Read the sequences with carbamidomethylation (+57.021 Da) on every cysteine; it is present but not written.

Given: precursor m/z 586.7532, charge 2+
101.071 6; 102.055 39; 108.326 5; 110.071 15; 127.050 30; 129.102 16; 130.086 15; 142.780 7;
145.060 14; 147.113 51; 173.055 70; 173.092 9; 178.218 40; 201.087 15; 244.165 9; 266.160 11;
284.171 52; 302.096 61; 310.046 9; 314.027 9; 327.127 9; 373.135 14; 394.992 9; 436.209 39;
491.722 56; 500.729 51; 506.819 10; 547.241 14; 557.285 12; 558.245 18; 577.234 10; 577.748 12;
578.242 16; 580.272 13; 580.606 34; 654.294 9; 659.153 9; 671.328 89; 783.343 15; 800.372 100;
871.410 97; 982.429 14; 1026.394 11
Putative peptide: GDEAENCIHK
Confidence in the match: very high
Could also be: none
Monoisotopic mass: 1171.4928 Da
Share of listed intensity explained: 79%
Neutral mass: 1171.492 Da
Termini: one end was not made by the enzyme
Peak annotations: y6 = 800.372, y7 = 871.410, y5 = 671.328, b2 = 173.055, b3 = 302.096, y8-H2O²⁺ = 491.722, y2 = 284.171, y1 = 147.113, y8²⁺ = 500.729, y7²⁺ = 436.209, imm(E) = 102.055, y9²⁺ = 558.245, y1-H2O = 129.102, prec-NH3²⁺ = 578.242, imm(H) = 110.071, EA internal = 201.087, y1-NH3 = 130.086, y6-NH3 = 783.343, a2 = 145.060, b4 = 373.135, prec-H2O²⁺ = 577.748, y4 = 557.285, y2-H2O = 266.160, b9 = 1026.394, EA-CO internal = 173.092

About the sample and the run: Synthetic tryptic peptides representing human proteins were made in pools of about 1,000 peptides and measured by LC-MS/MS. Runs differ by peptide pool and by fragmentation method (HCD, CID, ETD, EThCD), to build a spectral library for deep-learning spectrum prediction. The instrument was Orbitrap Fusion ETD, and the fragmentation method was HCD. Source: synthetic peptides.